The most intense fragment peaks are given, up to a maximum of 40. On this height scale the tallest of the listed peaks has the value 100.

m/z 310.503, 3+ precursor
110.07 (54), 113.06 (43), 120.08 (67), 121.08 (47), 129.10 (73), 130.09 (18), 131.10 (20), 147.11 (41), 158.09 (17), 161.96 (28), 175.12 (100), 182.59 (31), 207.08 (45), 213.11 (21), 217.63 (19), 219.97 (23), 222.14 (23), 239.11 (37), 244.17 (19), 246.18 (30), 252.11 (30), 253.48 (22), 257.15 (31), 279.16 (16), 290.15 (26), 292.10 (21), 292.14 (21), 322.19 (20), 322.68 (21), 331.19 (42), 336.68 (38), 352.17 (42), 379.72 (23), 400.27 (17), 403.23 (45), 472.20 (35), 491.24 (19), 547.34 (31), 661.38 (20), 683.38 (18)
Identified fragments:
mz,ion
147.11,y1 +K
244.17,y2 +P
400.27,y3 +R
547.34,y4 +F
661.38,y5 +N
331.19,y5²⁺
379.72,y6²⁺ +P
253.48,y6³⁺
129.10,y1-H2O
130.09,y1-NH3
322.68,y5-NH3²⁺
120.08,imm F
Putative IDs:
#1 NGPNFRPK 99%
Modifications: none; Bonds covered: 6 of 7; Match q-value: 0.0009; Order taken from the database: N1-G2

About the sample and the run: The origin of the sample is Physcomitrium patens. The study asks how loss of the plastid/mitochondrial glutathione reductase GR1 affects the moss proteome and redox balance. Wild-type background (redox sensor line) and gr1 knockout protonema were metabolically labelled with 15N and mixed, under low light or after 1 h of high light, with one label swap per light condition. Sample details: material: protonema; treatment: high light; time: 1 h; mixed genotypes: wild type background (plastid roGFP2 sensor line) and gr1 knockout. Proteins were subjected to digestion with trypsin. The instrument was Q Exactive, and the fragmentation method was HCD.